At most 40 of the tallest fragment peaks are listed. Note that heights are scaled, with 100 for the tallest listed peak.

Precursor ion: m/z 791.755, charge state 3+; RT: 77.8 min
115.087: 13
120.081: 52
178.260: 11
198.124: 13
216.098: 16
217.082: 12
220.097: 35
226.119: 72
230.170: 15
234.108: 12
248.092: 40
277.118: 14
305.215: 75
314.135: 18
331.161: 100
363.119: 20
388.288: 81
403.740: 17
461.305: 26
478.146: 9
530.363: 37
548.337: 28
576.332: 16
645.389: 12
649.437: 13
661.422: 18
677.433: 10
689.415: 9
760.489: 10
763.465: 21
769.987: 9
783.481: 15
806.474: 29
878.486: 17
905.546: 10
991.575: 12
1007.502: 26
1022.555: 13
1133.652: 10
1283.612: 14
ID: [TMTpro]-FDDPK[Succinyl]FEVIDK[TMTpro]PQS, highly likely, 90%
Theoretical neutral mass: 2372.2397 Da; Bonds covered: 7 of 13; From protein: ATP synthase peripheral stalk subunit F6, mitochondrial (Atp5pf, P97450); Order taken from the database: F1-K5, F6-E7, Q13-S14
Assigned peaks: F immonium (120.08); y2-18 (216.10); y2-17 (217.08); y2 (234.11); whole tag (305.22); y3-17 (314.14); y3 (331.16); int(DK[TMTpro]P) (645.39); int(IDK[TMTpro]) (661.42); int(VIDK[TMTpro]) (760.49); y4 (763.47); y5 (878.49); y6 (991.58); b5 (1007.50); b7 (1283.61)

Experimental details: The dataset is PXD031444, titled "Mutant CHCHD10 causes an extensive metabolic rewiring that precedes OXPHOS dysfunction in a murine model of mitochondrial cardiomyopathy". Material from Mus musculus was analysed. The sample: material: heart. Digestion protease: trypsin. MS instrument: Orbitrap Fusion Lumos | fragmentation: HCD.